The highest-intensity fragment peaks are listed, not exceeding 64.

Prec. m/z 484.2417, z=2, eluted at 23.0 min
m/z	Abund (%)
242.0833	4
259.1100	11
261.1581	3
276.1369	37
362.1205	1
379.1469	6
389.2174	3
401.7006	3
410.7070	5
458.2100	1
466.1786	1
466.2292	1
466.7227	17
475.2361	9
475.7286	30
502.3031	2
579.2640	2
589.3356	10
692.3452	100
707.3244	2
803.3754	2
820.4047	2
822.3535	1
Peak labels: 692.35 (y6+), 276.14 (b2+), 475.73 (prec-NH3++), 259.11 (b2-NH3+), 589.34 (y5+), 475.24 (prec-H2O++), 379.15 (b3+), 410.71 (y7++), 261.16 (y2+), 401.70 (y7-H2O++), 389.22 (y3+), 707.32 (b6+), 502.30 (y4+), 803.38 (y7-NH3+), 820.40 (y7+), 579.26 (b5+), 362.12 (b3-NH3+), 466.18 (b4+)
Putative peptide: FQCSLQNK
Confidence in the match: 0.99
Other possibilities: none
Calculated mass: 966.4593 Da; Error: +9.9 ppm; Share of listed intensity explained: 91%; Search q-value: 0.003; Source protein: Metabotropic glutamate receptor 3 (GRM3, Q14832); Position in protein: 359-366; Organism: Homo sapiens

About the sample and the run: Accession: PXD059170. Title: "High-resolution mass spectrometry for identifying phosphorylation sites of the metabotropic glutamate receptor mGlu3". Sample organism: Homo sapiens. Conditions of this sample: strain: HEK293F; material: purified mGlu3-beta-arrestin1-scFv30 protein complex; genotype: co-expression of FLAG-mGlu3, beta-arrestin1-scFv30 and GRK2; medium: SMM293-TII expression medium; time: 48 h post-transfection; extract: Fe-NTA phosphopeptide enrichment of tryptic digest. Digestion was done with trypsin. Instrument: Orbitrap Fusion (fragmentation by CID).